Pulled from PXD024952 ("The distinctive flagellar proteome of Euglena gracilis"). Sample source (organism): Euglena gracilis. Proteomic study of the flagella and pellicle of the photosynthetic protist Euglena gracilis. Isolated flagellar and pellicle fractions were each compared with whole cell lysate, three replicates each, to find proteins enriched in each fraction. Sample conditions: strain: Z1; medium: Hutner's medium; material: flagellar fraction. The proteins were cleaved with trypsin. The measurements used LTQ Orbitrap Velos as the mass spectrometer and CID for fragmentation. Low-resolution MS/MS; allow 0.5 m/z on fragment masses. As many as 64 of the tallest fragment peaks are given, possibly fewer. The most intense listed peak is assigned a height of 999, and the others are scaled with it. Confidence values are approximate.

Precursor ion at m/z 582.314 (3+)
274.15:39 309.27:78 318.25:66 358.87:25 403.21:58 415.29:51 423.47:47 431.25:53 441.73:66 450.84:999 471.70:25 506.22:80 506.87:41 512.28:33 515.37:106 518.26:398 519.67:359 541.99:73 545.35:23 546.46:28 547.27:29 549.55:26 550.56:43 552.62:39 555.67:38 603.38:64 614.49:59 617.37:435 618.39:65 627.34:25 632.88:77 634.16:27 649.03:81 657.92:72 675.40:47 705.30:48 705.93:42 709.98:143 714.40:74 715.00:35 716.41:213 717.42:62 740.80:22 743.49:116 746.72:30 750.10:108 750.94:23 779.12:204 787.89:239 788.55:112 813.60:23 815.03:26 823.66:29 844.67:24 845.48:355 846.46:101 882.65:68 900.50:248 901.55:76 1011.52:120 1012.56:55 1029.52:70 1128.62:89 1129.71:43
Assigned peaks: 274.15 -> y2, 403.21 -> y3, 518.26 -> y4, 617.37 -> y5, 900.50 -> y8, 450.84 -> y8^2, 657.92 -> y11^2, 714.40 -> y12^2, 787.89 -> y13^2, 318.25 -> b3, 431.25 -> b4, 603.38 -> b5, 845.48 -> b7, 1128.62 -> b10, 614.49 -> b11^2, 649.03 -> y11-H2O^2, 779.12 -> y13-H2O^2, 515.37 -> y9^2 or b9^2, 716.41 -> y6 or b6, 1011.52 -> b9-H2O or y9-H2O, 618.39 -> y5 M+1, 846.46 -> b7 M+1, 901.55 -> y8 M+1, 1129.71 -> b10 M+1
Rank 1: AVFLD(+57.02)LEPSVVDEVR
Reliability: 55%
Next best: AVFLDLE(+57.02)PSVVDEVR (15%)
Positional isomers that this scan does not fully resolve.
Neutral mass: 1743.920 Da